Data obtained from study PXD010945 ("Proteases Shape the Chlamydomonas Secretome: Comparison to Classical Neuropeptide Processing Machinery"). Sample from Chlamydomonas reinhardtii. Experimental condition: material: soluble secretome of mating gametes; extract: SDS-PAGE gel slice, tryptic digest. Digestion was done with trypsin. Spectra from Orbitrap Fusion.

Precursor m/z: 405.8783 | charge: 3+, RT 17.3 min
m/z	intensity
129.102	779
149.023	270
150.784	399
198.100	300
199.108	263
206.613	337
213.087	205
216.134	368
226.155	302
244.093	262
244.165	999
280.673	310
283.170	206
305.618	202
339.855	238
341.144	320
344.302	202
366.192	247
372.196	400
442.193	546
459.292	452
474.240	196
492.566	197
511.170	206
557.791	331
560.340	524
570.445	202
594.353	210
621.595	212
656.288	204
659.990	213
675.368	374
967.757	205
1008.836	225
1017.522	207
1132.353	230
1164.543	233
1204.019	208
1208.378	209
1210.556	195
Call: TPDQVDTSKPK (99%)
Calculated monoisotopic mass: 1214.6143 Da; Matched intensity: 49%; Bond coverage: 7 of 10; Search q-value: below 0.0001; Source protein: leucine--tRNA ligase (CHLRE_13g578451v5, A0A2K3D070); Position in protein: 108-118; Organism: Chlamydomonas reinhardtii; Measured neutral mass: 1214.613 Da
Identified fragments:
  129.102 y1-H2O
  199.108 b2
  226.155 y2-H2O
  244.165 y2
  280.673 y5++
  341.144 int(PDQ)
  372.196 y10+++
  442.193 b4
  459.292 y4
  557.791 y10++
  560.340 y5
  656.288 b6
  675.368 y6
  1017.522 y9